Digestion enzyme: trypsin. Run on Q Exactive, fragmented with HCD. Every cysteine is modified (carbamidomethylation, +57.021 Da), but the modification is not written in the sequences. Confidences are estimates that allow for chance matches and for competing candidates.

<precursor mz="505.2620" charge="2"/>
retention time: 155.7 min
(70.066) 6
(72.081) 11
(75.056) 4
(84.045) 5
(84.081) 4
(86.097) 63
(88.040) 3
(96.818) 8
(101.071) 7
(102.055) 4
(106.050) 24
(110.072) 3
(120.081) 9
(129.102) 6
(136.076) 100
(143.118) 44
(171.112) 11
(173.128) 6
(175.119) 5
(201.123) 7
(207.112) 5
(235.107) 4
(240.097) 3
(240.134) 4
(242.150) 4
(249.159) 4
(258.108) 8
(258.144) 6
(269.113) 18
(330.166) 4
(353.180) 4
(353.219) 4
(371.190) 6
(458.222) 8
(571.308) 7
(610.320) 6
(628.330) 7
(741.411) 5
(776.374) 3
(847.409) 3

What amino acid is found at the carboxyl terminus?
Serine [S].

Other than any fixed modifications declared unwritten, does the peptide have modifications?
No, nothing to report.

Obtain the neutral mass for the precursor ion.
Computed: 1008.509 Da. Method: (m/z − 1.00728) × 2.

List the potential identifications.
1. GISLEQIYS, very high

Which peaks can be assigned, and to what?
84.045 imm(E-H2O), 86.097 imm(L/I), 88.040 y1-H2O+, 101.071 imm(Q), 102.055 imm(E), 106.050 y1+, 136.076 imm(Y), 143.118 a2+, 171.112 b2+, 173.128 internal IS-CO, 201.123 internal IS, 240.097 internal EQ-H2O, 240.134 b3-H2O+, 242.150 internal QI, 258.108 internal EQ, 258.144 b3+, 269.113 y2+, 330.166 internal SLE, 353.180 internal LEQ-H2O, 353.219 b4-H2O+, 371.190 internal LEQ, 458.222 internal SLEQ, 610.320 b6-H2O+, 628.330 b6+, 741.411 b7+

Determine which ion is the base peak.
m/z 136.076, ion imm(Y), the immonium ion of tyrosine.

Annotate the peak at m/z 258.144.
The peak at m/z 258.144 is b3+: the first 3 residues (GIS), charge 1+.